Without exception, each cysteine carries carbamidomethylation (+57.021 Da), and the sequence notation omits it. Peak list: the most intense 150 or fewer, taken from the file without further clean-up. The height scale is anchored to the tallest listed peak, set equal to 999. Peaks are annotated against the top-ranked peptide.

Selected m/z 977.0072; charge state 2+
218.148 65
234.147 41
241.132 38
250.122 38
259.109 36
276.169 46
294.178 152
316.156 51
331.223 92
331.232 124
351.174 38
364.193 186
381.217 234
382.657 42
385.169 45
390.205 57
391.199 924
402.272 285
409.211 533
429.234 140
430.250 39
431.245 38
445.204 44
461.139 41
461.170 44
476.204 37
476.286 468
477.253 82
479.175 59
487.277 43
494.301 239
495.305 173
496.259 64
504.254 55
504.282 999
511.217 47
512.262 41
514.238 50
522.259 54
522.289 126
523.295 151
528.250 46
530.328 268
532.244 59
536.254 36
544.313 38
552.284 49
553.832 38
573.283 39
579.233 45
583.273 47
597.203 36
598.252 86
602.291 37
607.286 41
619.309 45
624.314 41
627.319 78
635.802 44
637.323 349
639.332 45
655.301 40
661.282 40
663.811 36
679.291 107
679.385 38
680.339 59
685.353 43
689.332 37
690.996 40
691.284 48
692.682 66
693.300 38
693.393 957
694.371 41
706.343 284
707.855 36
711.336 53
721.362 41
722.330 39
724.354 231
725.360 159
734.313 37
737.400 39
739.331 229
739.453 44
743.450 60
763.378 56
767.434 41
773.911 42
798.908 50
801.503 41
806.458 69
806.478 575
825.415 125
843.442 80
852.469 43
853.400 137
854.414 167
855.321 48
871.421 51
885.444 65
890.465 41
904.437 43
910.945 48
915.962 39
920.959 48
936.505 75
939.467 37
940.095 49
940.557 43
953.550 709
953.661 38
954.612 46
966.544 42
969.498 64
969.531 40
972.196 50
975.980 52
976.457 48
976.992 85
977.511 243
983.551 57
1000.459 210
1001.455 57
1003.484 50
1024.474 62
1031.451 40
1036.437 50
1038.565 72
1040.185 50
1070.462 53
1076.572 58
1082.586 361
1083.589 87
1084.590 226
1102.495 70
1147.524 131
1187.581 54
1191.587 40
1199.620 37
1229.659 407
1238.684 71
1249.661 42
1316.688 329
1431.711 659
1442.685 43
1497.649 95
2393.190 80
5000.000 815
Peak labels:
- y2 +AK, 218.148
- y3 +L, 331.232
- y4 +A, 402.272
- y5 +Q, 530.328
- y6 +Y, 693.393
- y7 +L, 806.478
- y8 +F, 953.550
- y9 +E, 1082.586
- y10 +F, 1229.659
- y11 +S, 1316.688
- y12 +D, 1431.711
- b4, 409.211
- b5 +I, 522.289
- b6 +D, 637.323
- b7 +S, 724.354
- b8 +F, 871.421
- b9 +E, 1000.459
- b10 +F, 1147.524
- y8-NH3, 936.505
- y12-NH3^2, 707.855
- b4-H2O, 391.199
- b5-H2O, 504.282
- b6-H2O, 619.309
- b7-H2O, 706.343
- b8-H2O, 853.400
- a3, 294.178
- int. EFL, 390.205
- int. LSID, 429.234
- int. DSFE, 479.175
- int. SFEF, 511.217
- int. FLYQ, 552.284
- b7 iso1, 725.360
- b9 iso1, 1001.455
- y9 iso1, 1083.589
Proposed peptide: [Gln->pyro-Glu]-QPLSIDSFEFLYQALAK - 99%
Modifications: cyclisation to pyroglutamate on the N-terminus; Chemical formula: C93H137N19O27; Calculated mass: 1951.9931 Da; Mass error: +3.4 ppm; Backbone bonds with an ion: 12 of 16; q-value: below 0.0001; Precursor neutral mass: 1952.000 Da

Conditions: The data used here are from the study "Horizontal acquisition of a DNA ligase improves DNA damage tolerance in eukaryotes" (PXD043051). The sample derives from Adineta vaga. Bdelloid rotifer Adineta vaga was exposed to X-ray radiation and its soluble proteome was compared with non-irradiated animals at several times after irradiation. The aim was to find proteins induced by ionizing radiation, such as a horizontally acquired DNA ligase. Recorded for this sample: material: whole animal soluble protein extract. Proteins were cut into peptides with trypsin. The spectra were recorded on timsTOF Pro.